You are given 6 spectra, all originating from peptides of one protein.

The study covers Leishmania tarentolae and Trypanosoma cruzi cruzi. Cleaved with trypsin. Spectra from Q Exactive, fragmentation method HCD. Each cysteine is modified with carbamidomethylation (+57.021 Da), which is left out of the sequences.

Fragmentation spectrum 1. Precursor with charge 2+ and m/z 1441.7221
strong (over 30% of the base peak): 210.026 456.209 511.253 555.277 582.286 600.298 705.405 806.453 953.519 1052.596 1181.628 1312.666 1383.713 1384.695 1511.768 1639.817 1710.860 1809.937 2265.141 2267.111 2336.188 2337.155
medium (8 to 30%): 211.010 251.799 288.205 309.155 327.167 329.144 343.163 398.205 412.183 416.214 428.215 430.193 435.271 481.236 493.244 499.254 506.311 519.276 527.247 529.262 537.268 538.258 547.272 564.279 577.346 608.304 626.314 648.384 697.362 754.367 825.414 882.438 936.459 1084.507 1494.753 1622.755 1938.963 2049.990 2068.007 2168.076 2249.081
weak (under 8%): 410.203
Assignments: 288.205 -> y2; 435.271 -> y3; 506.311 -> y4; 577.346 -> y5; 648.384 -> y6; 705.405 -> y7; 806.453 -> y8; 953.519 -> y9; 1052.596 -> y10; 1181.628 -> y11; 1312.666 -> y12; 1383.713 -> y13; 1511.768 -> y14; 1639.817 -> y15; 1710.860 -> y16; 1809.937 -> y17; 1938.963 -> y18; 2168.076 -> y20; 2265.141 -> y21; 2336.188 -> y22; 547.272 -> b6; 1494.753 -> y14-NH3; 2049.990 -> y19-NH3; 343.163 -> b4-H2O; 430.193 -> b5-H2O; 529.262 -> b6-H2O; 600.298 -> b7-H2O; 697.362 -> b8-H2O; 519.276 -> a6; 309.155 -> int PTQ-H2O; 327.167 -> int PTQ; 398.205 -> int APTQ; 428.215 -> int QEVA; 456.209 -> int PTQE; 555.277 -> int PTQEV; 626.314 -> int PTQEVA
Putative peptide: TTTGSVAPTQEVAQQAMEVFTGAAAFLR
Confidence: firm

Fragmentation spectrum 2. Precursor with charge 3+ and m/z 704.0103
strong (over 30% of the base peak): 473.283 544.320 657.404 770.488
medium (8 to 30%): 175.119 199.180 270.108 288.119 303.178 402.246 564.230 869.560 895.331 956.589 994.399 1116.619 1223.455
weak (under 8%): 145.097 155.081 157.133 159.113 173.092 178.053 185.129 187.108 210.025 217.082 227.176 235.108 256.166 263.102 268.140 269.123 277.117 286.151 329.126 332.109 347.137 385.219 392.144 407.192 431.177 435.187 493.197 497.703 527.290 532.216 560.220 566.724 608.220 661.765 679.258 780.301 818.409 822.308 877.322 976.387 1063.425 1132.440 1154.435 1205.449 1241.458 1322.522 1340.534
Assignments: 175.119 -> y1; 303.178 -> y2; 402.246 -> y3; 473.283 -> y4; 544.320 -> y5; 657.404 -> y6; 770.488 -> y7; 869.560 -> y8; 956.589 -> y9; 1116.619 -> y10; 173.092 -> b2; 288.119 -> b3; 435.187 -> b4; 564.230 -> b5; 679.258 -> b6; 780.301 -> b7; 895.331 -> b8; 994.399 -> b9; 1154.435 -> b10; 1241.458 -> b11; 1340.534 -> b12; 286.151 -> y2-NH3; 385.219 -> y3-NH3; 527.290 -> y5-NH3; 155.081 -> b2-H2O; 270.108 -> b3-H2O; 877.322 -> b8-H2O; 976.387 -> b9-H2O; 1223.455 -> b11-H2O; 1322.522 -> b12-H2O; 145.097 -> a2; 407.192 -> a4; 157.133 -> int LA-CO; 159.113 -> int SV-CO; 185.129 -> int LA; 187.108 -> int SV; 199.180 -> int LL-CO; 217.082 -> int TD; 227.176 -> int LL; 235.108 -> int DF-CO; 256.166 -> int LAA; 263.102 -> int DF; 277.117 -> int FE; 329.126 -> int VCS-H2O; 332.109 -> int DTD; 347.137 -> int VCS; 392.144 -> int DFE; 431.177 -> int DTDV
Putative peptide: ATDFEDTDVCSVLLAAVQR
Confidence: firm

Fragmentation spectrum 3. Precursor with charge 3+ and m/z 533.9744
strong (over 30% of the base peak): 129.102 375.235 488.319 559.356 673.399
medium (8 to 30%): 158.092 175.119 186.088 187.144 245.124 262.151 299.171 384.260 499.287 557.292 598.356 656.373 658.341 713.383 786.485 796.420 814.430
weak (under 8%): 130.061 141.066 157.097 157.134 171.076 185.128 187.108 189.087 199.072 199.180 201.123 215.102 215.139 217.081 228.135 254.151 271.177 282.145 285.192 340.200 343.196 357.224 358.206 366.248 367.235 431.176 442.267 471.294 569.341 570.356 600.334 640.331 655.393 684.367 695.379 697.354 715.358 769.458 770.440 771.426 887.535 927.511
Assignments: 175.119 -> y1; 262.151 -> y2; 375.235 -> y3; 488.319 -> y4; 559.356 -> y5; 673.399 -> y6; 786.485 -> y7; 887.535 -> y8; 157.097 -> b2; 285.192 -> b3; 384.260 -> b4; 499.287 -> b5; 598.356 -> b6; 713.383 -> b7; 814.430 -> b8; 927.511 -> b9; 158.092 -> y1-NH3; 245.124 -> y2-NH3; 357.224 -> y3-H2O; 358.206 -> y3-NH3; 471.294 -> y4-NH3; 271.177 -> y5-H2O^2+; 655.393 -> y6-H2O; 656.373 -> y6-NH3; 769.458 -> y7-NH3; 366.248 -> b4-H2O; 367.235 -> b4-NH3; 695.379 -> b7-H2O; 796.420 -> b8-H2O; 129.102 -> a2; 157.134 -> int AL-CO; 185.128 -> int AL; 186.088 -> int NA; 187.108 -> int VD-CO; 187.144 -> int TL-CO; 189.087 -> int DT-CO; 199.072 -> int DT-H2O; 201.123 -> int LS; 215.102 -> int VD; 215.139 -> int TL; 217.081 -> int DT; 228.135 -> int LN; 299.171 -> int LNA; 343.196 -> int KVD; 431.176 -> int DVDT; 442.267 -> int VKVD
Putative peptide: GVKVDVDTLNALLSR
Confidence: firm

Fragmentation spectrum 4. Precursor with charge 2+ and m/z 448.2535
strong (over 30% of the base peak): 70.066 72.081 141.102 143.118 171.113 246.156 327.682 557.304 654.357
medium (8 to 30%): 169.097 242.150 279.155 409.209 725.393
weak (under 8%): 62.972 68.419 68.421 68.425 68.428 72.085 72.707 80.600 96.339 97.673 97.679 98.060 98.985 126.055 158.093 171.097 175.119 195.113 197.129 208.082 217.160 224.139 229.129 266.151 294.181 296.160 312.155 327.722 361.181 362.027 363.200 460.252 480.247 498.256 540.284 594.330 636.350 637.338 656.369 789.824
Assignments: 175.119 -> y1; 246.156 -> y2; 361.181 -> y3; 460.252 -> y4; 557.304 -> y5; 279.155 -> y5^2+; 654.357 -> y6; 327.682 -> y6^2+; 725.393 -> y7; 363.200 -> y7^2+; 171.113 -> b2; 242.150 -> b3; 158.093 -> y1-NH3; 229.129 -> y2-NH3; 636.350 -> y6-H2O; 224.139 -> b3-H2O; 143.118 -> a2; 141.102 -> int AP-CO; 169.097 -> int AP; 195.113 -> int PP; 197.129 -> int PV; 266.151 -> int APP; 294.181 -> int PPV; 312.155 -> int PVD; 409.209 -> int PPVD; 480.247 -> int PPVDA; 70.066 -> Imm-P; 72.081 -> Imm-V
Putative peptide: AVAPPVDAR
Confidence: firm

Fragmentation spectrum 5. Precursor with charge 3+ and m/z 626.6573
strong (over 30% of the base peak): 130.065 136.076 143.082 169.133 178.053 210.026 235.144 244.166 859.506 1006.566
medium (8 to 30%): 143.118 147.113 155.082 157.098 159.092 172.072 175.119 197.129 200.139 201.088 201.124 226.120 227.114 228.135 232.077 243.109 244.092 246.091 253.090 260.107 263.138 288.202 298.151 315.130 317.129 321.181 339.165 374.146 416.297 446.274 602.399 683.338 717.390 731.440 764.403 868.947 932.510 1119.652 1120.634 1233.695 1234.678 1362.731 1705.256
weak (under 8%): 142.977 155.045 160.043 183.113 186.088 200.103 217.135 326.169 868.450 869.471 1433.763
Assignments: 175.119 -> y1; 288.202 -> y2; 416.297 -> y3; 602.399 -> y5; 731.440 -> y6; 859.506 -> y7; 1006.566 -> y8; 1119.652 -> y9; 1233.695 -> y10; 1362.731 -> y11; 1433.763 -> y12; 717.390 -> y12^2+; 868.450 -> y16^2+; 143.082 -> b2; 200.103 -> b3; 200.139 -> y3-NH3^2+; 172.072 -> int GGG; 186.088 -> int AGG; 243.109 -> int AGGG; 246.091 -> int GGM; 260.107 -> int GMA; 315.130 -> int AEN; 317.129 -> int GGMA; 868.947 -> y16^2+ iso1
Putative peptide: AAGGGMAENLFQESVKLR
Confidence: firm

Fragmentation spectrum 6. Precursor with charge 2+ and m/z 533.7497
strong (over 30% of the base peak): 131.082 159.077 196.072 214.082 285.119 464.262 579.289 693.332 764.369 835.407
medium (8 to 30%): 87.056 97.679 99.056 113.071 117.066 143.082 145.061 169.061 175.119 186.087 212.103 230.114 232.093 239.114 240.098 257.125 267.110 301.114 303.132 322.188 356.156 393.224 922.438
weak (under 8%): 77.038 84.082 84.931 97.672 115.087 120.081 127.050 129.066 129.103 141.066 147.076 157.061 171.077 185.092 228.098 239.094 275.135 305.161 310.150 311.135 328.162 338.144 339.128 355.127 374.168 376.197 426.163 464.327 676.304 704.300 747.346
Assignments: 175.119 -> y1; 322.188 -> y2; 393.224 -> y3; 464.262 -> y4; 579.289 -> y5; 693.332 -> y6; 764.369 -> y7; 835.407 -> y8; 922.438 -> y9; 145.061 -> b2; 232.093 -> b3; 303.132 -> b4; 374.168 -> b5; 305.161 -> y2-NH3; 376.197 -> y3-NH3; 676.304 -> y6-NH3; 747.346 -> y7-NH3; 127.050 -> b2-H2O; 214.082 -> b3-H2O; 285.119 -> b4-H2O; 356.156 -> b5-H2O; 117.066 -> a2; 275.135 -> a4; 115.087 -> int AA-CO; 131.082 -> int SA-CO; 141.066 -> int SA-H2O; 143.082 -> int AA; 159.077 -> int SA; 186.087 -> int AN; 212.103 -> int SAA-H2O; 230.114 -> int SAA; 257.125 -> int AAN; 301.114 -> int AND; 87.056 -> Imm-N; 120.081 -> Imm-F
Putative peptide: GSSAANDAAFR
Confidence: firm

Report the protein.
Uncharacterized protein (LtaPh_1504100, A0A640KC04, Leishmania tarentolae).

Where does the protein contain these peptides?
GVKVDVDTLNALLSR (94-108), ATDFEDTDVCSVLLAAVQR (273-291), GSSAANDAAFR (358-368), AVAPPVDAR (373-381), TTTGSVAPTQEVAQQAMEVFTGAAAFLR (494-521), AAGGGMAENLFQESVKLR (646-663).

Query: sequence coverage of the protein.
Covered residues: 100/686 (15%).